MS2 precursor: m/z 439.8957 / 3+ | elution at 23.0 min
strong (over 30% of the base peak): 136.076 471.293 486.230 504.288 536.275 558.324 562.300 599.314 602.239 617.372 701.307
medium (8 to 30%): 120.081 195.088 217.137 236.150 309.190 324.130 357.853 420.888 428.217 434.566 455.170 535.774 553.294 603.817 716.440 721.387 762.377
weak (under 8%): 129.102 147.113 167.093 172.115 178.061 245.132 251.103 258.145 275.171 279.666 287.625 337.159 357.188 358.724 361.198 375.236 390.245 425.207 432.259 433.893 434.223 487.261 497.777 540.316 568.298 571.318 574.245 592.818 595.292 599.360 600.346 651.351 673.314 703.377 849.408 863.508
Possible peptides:
- GHEMFVINRSK [almost certain]
Formula: C57H92N18O16S | Backbone bonds with an ion: 9 of 10 | Neutral mass: 1316.665 Da | Order taken from the database: R9-S10
What each peak is:
147.113  y1
390.245  y3
504.288  y4
617.372  y5
309.190  y5++
716.440  y6
358.724  y6++
863.508  y7
432.259  y7++
497.777  y8++
562.300  y9++
420.888  y10+++
195.088  b2
324.130  b3
455.170  b4
602.239  b5
701.307  b6
129.102  y1-H2O
487.261  y4-NH3
599.360  y5-H2O
600.346  y5-NH3
553.294  y9-H2O++
167.093  a2
574.245  a5
673.314  a6
433.893  precursor-H2O+++
434.223  precursor-NH3+++
120.081  imm(F)

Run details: Sample conditions: run type: standard. Fragmentation used: HCD. The peptides are synthetic standards.